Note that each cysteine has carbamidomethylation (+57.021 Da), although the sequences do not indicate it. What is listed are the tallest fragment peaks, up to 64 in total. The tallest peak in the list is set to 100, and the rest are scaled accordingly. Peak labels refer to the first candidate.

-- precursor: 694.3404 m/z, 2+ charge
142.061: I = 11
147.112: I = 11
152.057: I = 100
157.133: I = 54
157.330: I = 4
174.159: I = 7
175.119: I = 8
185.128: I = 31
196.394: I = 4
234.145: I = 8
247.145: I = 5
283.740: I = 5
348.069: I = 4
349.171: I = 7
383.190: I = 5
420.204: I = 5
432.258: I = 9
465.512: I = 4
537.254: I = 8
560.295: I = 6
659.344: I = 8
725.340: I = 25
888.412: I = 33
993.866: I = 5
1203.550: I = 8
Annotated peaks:
147.112 y(1)
157.133 a(2)
185.128 b(2)
383.190 b(4)-18
420.204 y(4)
725.340 y(7)
888.412 y(8)
1203.550 y(11)
Putative peptide: AIESVYGFTSEGK [0.90]
PTMs: none; Molecular formula: C62H94N14O22; Calculated monoisotopic mass: 1386.6667 Da; Share of listed intensity explained: 46%; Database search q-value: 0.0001; From protein: Ankyrin repeat and KH domain-containing protein mask-1 (mask-1, Q21920); Residues: 791-803; Species: Caenorhabditis elegans

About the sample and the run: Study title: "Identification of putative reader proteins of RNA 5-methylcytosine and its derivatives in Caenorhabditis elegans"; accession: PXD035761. Sample origin: Caenorhabditis elegans. The sample: material: whole worm lysate, RNA bait pulldown; time: gravid adult; medium: NGM plates with E. coli HB101. The proteins underwent trypsin digestion. Which instrument? Q Exactive. Fragment peaks have been charge-reduced to 1+ wherever their charge could be determined.